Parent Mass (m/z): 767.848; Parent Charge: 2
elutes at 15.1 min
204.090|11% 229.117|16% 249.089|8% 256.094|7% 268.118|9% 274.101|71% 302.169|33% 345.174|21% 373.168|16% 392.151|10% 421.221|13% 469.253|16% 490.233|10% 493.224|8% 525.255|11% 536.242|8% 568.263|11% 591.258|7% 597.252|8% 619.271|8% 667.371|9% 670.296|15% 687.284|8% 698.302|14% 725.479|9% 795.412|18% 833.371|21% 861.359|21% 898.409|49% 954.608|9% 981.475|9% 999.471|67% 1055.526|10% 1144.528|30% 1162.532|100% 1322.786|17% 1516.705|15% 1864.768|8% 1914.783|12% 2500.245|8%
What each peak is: 302.169 y3 +PSV | 568.263 y5 +EH | 795.412 y7 +QV | 898.409 y8 +C | 999.471 y9 +T | 1162.532 y10 +Y | 274.101 b3 +SGE | 373.168 b4 +V | 536.242 b5 +Y | 421.221 y4-H2O | 981.475 y9-H2O | 1144.528 y10-H2O | 687.284 y12-NH3^2 | 256.094 b3-H2O | 619.271 b6-H2O | 345.174 a4 | 229.117 EV internal | 493.224 EVYT internal
Best hit: SGEVYTCQVEHPSV, near certain
Modified residues: none | Calculated monoisotopic mass: 1533.6770 Da | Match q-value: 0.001

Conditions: The sample analysed here came from Homo sapiens. Sample conditions: run type: fraction series; strain: IHW09093; material: HLA-homozygous B lymphoblastoid cells; medium: RPMI with 15% fetal bovine serum and sodium pyruvate; extract: HLA-DQ-bound peptides (SPVL3 antibody affinity eluate); fraction: RP-HPLC fraction 20. The samples were not digested with a protease. Acquisition instrument: TripleTOF 5600.